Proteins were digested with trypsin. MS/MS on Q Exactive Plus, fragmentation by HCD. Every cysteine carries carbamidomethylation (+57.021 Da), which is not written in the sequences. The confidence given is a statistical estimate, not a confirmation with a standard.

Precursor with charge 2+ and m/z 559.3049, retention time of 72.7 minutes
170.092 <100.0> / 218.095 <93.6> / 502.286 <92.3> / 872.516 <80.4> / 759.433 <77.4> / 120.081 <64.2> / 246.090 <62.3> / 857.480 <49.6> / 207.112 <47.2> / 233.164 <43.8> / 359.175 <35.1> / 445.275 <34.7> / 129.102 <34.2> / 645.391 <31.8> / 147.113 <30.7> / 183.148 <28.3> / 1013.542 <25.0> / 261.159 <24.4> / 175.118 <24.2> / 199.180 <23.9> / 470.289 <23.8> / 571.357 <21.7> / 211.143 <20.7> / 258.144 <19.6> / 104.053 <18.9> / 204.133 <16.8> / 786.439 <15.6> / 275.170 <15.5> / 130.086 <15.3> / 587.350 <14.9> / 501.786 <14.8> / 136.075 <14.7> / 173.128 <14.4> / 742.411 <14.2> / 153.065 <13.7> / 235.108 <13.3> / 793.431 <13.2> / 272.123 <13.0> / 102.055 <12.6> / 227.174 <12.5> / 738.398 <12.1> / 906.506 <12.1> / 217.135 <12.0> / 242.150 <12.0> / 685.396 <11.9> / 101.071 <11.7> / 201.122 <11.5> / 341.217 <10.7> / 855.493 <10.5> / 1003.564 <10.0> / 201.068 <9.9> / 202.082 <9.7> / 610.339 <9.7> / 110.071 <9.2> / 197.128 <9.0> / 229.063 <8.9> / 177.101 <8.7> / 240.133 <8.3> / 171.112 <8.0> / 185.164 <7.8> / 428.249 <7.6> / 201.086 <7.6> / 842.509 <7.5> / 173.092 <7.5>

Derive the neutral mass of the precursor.
1116.595 Da, the result of (m/z minus 1.00728) times 2.

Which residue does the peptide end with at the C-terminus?
Lysine (K)

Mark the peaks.
147.113: y1 +K, 275.170: y2 +Q, 445.275: y4 +GL, 645.391: y6 +SL, 759.433: y7 +N, 872.516: y8 +L, 1003.564: y9 +M, 502.286: y9²⁺, 246.090: b2 +NM, 359.175: b3 +L, 129.102: y1-H2O, 130.086: y1-NH3, 258.144: y2-NH3, 428.249: y4-NH3, 742.411: y7-NH3, 855.493: y8-NH3, 229.063: b2-NH3, 218.095: a2, 171.112: internal LG, 173.128: internal SL-CO, 201.122: internal SL, 202.082: internal NS, 242.150: internal LQ, 101.071: Imm-Q, 104.053: Imm-M

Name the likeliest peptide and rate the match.
NMLNSLGLQK, 0.99